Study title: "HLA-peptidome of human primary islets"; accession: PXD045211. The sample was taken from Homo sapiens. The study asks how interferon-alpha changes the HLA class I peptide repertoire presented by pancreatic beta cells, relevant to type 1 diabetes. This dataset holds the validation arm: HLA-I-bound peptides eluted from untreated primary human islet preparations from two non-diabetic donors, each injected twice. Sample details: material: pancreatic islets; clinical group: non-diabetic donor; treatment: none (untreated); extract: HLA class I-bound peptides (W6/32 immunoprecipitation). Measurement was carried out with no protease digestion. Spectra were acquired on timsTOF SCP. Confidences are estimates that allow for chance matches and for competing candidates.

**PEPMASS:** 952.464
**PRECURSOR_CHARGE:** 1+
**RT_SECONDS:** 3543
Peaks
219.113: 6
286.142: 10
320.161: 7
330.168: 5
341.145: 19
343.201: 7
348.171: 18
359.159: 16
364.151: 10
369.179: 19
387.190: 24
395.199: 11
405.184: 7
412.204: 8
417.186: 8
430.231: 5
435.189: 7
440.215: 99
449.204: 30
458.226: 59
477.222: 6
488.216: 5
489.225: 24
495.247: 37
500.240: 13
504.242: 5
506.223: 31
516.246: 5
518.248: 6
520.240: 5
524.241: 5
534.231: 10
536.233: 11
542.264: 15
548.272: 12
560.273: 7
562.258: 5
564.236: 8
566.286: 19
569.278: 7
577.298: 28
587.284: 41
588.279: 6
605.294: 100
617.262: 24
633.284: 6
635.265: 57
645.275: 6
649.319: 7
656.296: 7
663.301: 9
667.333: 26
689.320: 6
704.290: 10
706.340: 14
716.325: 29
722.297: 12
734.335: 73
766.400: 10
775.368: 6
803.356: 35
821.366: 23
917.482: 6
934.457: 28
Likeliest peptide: DAVTAFESI
Assignment confidence: 99%
Modifications: none; Chemical formula: C42H65N9O16; Theoretical neutral mass: 951.4549 Da; Matched intensity: 67%; Cleavages seen: 7 of 8; Residues whose order the peaks leave open: D1-A2
What each peak is: 219.113 is internal AF | 286.142 is b3 | 320.161 is internal TAF | 330.168 is y3-H2O | 343.201 is internal AVTA | 348.171 is y3 | 364.151 is internal FES | 369.179 is b4-H2O | 387.190 is b4 | 430.231 is a5 | 435.189 is internal AFES | 440.215 is b5-H2O | 449.204 is internal TAFE | 458.226 is b5 | 495.247 is y4 | 548.272 is y5-H2O | 566.286 is y5 | 577.298 is a6 | 587.284 is b6-H2O | 588.279 is b6-H2O M+1 | 605.294 is b6 | 649.319 is y6-H2O | 667.333 is y6 | 706.340 is a7 | 716.325 is b7-H2O | 734.335 is b7 | 766.400 is y7 | 803.356 is b8-H2O | 821.366 is b8 | 934.457 is parent-H2O